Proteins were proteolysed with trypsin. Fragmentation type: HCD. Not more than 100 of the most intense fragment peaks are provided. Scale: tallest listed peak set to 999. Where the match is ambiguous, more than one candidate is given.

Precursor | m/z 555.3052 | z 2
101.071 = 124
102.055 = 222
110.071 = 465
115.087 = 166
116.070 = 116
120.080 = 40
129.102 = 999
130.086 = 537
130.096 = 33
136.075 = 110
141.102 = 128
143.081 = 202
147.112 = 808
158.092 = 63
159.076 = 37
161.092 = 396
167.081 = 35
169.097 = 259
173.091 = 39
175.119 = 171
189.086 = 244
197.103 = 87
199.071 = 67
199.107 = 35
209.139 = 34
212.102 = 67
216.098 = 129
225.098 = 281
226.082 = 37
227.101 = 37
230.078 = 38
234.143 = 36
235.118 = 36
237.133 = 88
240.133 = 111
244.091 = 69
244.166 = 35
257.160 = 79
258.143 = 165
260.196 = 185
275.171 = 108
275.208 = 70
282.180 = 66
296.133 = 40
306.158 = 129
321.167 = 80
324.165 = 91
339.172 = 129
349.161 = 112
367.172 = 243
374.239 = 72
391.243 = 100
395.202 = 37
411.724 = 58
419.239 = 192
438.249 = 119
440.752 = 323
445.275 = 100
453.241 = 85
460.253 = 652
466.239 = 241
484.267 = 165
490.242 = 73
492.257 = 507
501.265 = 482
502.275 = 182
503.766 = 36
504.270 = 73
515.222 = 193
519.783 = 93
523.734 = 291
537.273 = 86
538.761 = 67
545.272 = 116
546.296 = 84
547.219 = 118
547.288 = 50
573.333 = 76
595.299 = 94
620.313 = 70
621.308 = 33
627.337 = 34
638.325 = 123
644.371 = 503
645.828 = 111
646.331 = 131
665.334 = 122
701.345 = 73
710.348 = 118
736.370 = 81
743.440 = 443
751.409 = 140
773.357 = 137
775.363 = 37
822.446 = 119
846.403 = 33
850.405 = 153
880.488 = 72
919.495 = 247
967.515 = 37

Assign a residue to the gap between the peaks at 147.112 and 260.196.
The gap comes to 113.084. The residue that fits is leucine or isoleucine (L/I), residue mass 113.084.

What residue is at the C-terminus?
Lysine [K].

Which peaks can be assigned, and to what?
y1	147.11
y2	260.20
y3	374.24
y4	445.28
y5	573.33
y6	644.37
y7	743.44
y8	880.49
y8^2	440.75
y9^2	484.27
y10^2	519.78
b2	143.08
b4	367.17
b5	466.24
b6	537.27
b7	665.33
b8	736.37
b9	850.41
y1-H2O	129.10
y1-NH3	130.09
y6-NH3	627.34
b3-H2O	212.10
b4-H2O	349.16
b7-H2O^2	324.17
a2	115.09
prec-H2O^2	546.30
internal-ASH	296.13
internal-ASHV	395.20
immonium Q	101.07
immonium H	110.07

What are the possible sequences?
- AASHVAQANLK | 99%

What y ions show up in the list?
y1, y2, y3, y4, y5, y6, y7, y8, y9 and y10.

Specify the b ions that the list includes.
b2, b4, b5, b6, b7, b8 and b9.